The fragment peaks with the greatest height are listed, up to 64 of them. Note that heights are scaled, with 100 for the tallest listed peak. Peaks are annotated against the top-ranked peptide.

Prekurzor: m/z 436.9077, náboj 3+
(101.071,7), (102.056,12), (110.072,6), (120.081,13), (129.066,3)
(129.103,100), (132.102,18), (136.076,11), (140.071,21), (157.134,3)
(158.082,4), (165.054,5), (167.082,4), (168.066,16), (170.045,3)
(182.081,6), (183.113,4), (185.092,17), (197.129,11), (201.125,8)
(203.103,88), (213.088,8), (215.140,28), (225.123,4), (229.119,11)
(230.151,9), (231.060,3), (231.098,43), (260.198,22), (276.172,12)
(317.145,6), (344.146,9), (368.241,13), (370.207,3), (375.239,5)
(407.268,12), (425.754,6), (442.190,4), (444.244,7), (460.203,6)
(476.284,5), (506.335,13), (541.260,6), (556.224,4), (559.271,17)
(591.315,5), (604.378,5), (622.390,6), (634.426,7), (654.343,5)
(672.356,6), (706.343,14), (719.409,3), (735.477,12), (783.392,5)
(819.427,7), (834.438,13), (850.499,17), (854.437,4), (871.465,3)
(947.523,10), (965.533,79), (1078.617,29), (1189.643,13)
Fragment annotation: [(203.103, "a2"), (965.533, "y8"), (231.098, "b2"), (1078.617, "y9"), (260.198, "y2"), (132.102, "y1"), (850.499, "y7"), (368.241, "y6^2"), (120.081, "imm. F"), (506.335, "y4"), (1189.643, "y10-H2O"), (407.268, "y3"), (276.172, "int FK"), (735.477, "y6"), (102.056, "imm. E"), (229.119, "int ID"), (947.523, "y8-H2O"), (230.151, "int TK"), (344.146, "int IDD"), (201.125, "int ID-CO"), (213.088, "b2-H2O"), (634.426, "y5"), (444.244, "int DTKV"), (460.203, "int DDTK"), (425.754, "y7^2"), (375.239, "int KVF"), (476.284, "int TKVF"), (556.224, "b5-H2O"), (231.060, "int DD")]
Suggested sequence: TEIDDTKVFKI [secure]
PTMs: none
Formula: C59H97N13O20
Calculated mass: 1307.6973 Da
Protein: Disheveled-associated activator of morphogenesis 1 (DAAM1, Q9Y4D1)
Measured neutral mass: 1307.701 Da
Order not shown by the fragments: T1-E2

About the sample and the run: The sample was sourced from Homo sapiens. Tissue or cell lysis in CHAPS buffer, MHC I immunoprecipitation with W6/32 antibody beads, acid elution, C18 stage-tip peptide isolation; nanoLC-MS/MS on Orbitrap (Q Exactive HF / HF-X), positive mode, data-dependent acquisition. Recorded for this sample: extract: MHC class I immunoprecipitated peptides. Digestion: none; peptides measured without protease treatment.